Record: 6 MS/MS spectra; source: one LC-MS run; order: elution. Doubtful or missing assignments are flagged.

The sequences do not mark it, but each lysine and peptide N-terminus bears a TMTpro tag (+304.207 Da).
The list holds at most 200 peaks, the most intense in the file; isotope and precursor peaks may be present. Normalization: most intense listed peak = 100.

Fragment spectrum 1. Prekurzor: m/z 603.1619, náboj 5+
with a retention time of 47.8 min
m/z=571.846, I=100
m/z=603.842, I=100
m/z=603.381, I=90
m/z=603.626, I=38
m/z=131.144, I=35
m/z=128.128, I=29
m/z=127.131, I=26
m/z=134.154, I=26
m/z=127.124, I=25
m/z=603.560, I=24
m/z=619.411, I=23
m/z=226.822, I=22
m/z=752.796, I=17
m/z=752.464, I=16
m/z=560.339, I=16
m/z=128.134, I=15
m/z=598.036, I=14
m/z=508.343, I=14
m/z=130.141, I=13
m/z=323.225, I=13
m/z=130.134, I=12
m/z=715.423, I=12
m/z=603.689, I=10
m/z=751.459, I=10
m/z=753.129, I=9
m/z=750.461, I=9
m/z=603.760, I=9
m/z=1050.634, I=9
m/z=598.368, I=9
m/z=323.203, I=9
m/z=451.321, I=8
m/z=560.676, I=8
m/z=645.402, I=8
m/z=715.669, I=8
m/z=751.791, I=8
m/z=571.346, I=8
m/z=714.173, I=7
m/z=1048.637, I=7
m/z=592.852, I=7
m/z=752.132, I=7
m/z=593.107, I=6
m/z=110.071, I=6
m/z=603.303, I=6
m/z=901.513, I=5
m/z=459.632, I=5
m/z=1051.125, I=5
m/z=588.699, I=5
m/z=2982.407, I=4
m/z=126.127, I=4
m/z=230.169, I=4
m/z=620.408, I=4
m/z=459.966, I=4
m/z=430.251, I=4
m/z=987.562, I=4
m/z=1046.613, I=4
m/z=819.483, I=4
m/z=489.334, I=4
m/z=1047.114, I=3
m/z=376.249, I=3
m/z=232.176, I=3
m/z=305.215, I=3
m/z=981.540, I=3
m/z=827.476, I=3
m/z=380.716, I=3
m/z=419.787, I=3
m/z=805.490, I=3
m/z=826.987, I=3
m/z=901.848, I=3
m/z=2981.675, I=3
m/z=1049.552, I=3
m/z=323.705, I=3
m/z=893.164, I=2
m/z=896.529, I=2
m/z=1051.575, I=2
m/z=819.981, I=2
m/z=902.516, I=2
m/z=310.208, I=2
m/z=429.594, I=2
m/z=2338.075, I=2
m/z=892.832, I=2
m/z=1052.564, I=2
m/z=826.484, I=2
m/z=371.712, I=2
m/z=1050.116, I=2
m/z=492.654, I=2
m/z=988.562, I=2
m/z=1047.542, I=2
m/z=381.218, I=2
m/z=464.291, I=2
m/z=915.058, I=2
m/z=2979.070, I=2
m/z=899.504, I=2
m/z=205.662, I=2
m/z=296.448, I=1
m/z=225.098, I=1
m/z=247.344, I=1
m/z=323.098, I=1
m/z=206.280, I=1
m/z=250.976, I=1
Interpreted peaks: -
Peptide matches: none found
Observed mass: 3010.773 Da

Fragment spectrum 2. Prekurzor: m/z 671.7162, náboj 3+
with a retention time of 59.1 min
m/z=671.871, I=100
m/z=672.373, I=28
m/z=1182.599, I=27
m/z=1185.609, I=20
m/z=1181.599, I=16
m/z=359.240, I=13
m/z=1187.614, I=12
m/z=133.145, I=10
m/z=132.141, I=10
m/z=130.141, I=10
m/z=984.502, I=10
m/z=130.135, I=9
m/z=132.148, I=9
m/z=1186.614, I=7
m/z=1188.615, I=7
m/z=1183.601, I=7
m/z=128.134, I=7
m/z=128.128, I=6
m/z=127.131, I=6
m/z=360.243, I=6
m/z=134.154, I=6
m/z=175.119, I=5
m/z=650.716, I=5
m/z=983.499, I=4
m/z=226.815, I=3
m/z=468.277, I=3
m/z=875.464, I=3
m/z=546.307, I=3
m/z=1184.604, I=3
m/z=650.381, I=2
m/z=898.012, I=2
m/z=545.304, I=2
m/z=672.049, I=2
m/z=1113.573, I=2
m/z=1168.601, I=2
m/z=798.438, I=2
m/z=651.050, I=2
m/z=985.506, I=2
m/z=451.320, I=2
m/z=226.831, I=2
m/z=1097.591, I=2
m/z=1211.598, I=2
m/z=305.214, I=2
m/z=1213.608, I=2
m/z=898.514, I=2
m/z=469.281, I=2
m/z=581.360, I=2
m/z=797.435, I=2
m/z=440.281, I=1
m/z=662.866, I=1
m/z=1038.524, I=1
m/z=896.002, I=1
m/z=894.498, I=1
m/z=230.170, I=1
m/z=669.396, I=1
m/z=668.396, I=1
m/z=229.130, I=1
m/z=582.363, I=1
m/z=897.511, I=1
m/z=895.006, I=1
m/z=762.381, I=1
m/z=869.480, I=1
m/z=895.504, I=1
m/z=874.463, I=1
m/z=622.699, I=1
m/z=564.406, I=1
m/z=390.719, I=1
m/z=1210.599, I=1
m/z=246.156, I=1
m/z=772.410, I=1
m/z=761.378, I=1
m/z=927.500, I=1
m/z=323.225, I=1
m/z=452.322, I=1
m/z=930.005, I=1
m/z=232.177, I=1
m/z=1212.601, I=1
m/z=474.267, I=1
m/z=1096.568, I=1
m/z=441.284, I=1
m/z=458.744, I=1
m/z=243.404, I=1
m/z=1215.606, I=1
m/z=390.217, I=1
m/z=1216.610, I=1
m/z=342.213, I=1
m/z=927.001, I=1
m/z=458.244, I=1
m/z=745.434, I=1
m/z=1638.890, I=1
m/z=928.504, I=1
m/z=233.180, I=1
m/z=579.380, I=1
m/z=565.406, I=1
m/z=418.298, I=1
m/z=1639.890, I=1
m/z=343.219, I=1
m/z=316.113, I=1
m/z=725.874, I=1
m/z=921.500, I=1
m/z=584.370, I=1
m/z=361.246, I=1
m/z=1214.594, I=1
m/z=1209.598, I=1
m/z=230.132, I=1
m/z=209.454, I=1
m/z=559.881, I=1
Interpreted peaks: -
Peptide matches: unidentified
Observed mass: 2012.127 Da

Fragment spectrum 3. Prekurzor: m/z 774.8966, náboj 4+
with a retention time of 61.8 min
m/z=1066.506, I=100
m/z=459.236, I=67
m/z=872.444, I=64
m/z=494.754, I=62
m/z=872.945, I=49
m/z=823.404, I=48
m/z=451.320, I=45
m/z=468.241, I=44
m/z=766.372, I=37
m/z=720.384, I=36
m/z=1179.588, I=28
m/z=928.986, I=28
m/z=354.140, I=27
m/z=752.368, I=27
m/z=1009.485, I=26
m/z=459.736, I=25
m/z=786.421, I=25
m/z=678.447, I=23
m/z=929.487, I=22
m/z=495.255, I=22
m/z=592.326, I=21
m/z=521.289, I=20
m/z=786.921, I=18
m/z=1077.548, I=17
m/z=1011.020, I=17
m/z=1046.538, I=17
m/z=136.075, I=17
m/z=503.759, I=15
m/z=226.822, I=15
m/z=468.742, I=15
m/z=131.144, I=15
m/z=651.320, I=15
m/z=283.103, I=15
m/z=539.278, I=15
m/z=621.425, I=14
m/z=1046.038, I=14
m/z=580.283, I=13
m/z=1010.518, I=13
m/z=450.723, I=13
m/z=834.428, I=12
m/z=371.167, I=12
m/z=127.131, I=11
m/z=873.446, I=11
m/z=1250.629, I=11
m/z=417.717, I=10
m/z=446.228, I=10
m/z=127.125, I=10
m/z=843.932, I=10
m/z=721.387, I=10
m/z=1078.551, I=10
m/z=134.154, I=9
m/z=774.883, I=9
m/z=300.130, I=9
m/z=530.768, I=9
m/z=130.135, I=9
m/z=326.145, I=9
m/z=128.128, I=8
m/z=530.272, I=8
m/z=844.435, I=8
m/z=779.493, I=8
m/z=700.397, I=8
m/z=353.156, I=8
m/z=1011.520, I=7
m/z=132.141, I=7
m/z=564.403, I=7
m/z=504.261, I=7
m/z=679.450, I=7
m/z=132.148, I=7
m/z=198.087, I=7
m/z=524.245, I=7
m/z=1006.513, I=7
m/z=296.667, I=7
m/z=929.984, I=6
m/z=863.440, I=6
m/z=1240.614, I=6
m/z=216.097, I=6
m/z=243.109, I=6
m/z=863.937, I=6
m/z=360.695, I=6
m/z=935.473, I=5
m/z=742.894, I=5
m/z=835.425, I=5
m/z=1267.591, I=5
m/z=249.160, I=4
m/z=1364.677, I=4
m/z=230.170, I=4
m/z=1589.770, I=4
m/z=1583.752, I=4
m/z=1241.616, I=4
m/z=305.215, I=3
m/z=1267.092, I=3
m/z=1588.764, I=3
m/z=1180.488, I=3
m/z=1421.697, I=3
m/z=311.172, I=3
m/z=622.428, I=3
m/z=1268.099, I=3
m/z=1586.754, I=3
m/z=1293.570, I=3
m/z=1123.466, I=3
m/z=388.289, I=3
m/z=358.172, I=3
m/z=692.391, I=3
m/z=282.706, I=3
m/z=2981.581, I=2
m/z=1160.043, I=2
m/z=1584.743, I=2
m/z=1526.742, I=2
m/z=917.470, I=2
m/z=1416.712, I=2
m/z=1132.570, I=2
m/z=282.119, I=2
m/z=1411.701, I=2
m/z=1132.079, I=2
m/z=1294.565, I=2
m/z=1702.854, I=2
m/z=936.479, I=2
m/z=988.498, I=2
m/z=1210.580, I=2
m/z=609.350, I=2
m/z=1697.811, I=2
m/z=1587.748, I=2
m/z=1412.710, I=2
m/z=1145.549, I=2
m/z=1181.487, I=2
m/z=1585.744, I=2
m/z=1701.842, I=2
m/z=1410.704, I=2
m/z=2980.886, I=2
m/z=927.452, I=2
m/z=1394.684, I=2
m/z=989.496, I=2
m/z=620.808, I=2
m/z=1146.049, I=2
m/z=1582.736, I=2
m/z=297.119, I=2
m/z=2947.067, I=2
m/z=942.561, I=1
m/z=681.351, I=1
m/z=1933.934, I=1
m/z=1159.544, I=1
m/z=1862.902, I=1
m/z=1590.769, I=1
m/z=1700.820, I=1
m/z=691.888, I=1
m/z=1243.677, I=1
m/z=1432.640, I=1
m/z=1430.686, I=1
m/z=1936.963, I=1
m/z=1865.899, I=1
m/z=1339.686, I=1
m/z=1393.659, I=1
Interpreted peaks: -
Peptide matches: not identified
Observed mass: 3095.557 Da

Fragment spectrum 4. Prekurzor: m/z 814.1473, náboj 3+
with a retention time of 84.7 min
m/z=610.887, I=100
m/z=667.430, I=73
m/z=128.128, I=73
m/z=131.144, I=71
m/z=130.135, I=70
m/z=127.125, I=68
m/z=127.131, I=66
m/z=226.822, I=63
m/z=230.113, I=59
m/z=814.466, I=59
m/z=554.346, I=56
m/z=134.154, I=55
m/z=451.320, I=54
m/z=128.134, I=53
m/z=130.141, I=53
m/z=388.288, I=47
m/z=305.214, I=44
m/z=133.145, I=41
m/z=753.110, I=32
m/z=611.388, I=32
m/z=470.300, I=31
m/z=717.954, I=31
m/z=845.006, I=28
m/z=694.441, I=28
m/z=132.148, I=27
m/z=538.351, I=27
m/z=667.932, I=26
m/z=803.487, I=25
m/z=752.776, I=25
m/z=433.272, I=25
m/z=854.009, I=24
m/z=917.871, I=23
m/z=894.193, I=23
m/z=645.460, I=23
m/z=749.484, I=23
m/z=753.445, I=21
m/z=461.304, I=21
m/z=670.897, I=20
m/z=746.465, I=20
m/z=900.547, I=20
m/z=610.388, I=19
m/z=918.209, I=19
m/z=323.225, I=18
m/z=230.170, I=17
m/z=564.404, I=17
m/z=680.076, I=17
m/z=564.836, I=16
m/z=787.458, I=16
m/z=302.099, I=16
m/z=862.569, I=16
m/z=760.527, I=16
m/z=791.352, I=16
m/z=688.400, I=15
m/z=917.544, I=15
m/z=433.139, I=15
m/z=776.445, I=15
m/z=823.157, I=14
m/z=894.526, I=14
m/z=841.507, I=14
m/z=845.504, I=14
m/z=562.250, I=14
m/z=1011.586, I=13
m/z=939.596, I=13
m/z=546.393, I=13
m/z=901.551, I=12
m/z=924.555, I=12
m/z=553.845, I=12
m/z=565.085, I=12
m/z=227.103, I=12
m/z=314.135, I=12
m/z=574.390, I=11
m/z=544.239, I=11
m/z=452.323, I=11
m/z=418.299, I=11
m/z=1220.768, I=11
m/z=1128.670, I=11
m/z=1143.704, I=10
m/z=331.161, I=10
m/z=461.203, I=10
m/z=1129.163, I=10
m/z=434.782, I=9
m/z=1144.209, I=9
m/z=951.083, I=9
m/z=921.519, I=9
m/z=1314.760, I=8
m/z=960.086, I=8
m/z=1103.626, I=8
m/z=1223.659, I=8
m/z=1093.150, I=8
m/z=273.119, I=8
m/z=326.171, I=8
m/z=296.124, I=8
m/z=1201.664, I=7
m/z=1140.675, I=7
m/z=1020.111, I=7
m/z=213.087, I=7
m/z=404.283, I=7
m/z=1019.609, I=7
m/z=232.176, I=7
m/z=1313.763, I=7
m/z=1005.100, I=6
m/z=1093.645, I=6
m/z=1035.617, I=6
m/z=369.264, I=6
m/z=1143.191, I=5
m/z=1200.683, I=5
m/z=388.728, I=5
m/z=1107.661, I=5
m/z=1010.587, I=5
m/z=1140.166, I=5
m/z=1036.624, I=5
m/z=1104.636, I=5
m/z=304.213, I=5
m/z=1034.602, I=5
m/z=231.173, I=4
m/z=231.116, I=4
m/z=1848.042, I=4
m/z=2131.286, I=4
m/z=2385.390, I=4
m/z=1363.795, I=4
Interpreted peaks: 128.128 [tag reporter], 131.144 [tag reporter], 130.135 [tag reporter], 127.125 [tag reporter], 127.131 [tag reporter], 134.154 [tag reporter], 451.320 [y1], 128.134 [tag reporter], 130.141 [tag reporter], 305.214 [intact tag], 133.145 [tag reporter], 132.148 [tag reporter], 433.272 [b1], 749.484 [y5], 900.547 [b6], 564.404 [y2], 787.458 [b5], 862.569 [y6], 688.400 [b4], 546.393 [y2-H2O], 901.551 [b6 M+1], 452.323 [y1 M+1], 1314.760 [b9 M+1], 1313.763 [b9]
Peptide matches:
#1 QPSAVLWNLHQLGGALK [90%]
Protein's organism: Bdellovibrio bacteriovorus
Observed mass: 2439.420 Da

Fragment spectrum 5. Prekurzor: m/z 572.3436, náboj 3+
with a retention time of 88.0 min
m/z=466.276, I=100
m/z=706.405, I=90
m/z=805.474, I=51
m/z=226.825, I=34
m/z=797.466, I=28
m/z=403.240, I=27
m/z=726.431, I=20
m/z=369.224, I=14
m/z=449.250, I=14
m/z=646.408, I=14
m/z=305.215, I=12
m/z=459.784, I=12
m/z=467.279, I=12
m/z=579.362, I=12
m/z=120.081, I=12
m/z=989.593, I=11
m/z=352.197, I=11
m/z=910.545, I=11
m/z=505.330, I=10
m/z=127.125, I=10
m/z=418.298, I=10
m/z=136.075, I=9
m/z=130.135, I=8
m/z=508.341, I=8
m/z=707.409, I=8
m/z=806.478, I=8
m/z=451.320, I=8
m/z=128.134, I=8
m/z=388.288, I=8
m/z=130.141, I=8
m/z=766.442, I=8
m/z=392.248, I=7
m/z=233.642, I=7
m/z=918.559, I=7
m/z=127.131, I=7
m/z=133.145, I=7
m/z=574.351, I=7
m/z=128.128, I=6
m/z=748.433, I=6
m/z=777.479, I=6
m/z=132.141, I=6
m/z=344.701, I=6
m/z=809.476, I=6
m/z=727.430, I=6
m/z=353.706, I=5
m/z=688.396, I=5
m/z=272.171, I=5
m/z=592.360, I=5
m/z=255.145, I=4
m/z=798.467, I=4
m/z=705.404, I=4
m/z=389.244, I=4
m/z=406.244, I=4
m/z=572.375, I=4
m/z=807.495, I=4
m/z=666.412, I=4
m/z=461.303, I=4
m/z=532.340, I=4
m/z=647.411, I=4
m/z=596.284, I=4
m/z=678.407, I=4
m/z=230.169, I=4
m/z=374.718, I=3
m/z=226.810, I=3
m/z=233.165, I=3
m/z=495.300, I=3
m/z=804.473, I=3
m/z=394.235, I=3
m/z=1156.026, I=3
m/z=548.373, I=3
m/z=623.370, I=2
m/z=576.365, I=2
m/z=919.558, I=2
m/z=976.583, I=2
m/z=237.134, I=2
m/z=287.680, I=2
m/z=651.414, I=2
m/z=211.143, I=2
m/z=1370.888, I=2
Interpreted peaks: -
Peptide matches: no reliable match
Observed mass: 1714.009 Da

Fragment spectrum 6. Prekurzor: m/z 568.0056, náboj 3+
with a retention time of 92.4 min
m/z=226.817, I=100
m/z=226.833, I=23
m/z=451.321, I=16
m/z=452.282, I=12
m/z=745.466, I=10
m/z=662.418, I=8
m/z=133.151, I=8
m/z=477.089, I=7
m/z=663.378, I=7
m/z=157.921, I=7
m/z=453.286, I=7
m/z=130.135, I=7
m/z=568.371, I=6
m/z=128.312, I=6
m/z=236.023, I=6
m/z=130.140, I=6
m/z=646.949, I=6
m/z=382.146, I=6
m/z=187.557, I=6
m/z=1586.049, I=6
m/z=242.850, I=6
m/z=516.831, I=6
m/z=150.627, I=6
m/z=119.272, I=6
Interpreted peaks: -
Peptide matches: unknown
Observed mass: 1700.995 Da

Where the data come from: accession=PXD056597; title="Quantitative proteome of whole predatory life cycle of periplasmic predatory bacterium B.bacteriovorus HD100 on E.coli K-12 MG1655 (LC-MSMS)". The sample was sourced from Bdellovibrio bacteriovorus HD100. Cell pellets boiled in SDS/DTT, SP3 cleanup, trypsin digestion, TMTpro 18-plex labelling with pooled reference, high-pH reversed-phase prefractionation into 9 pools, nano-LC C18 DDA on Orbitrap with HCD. Sample conditions: strain: HD100 and K-12 MG1655; material: cell pellet; genotype: wild type; medium: Ca/HEPES buffer. Protein digestion was performed with trypsin. Recorded on Orbitrap Fusion Lumos.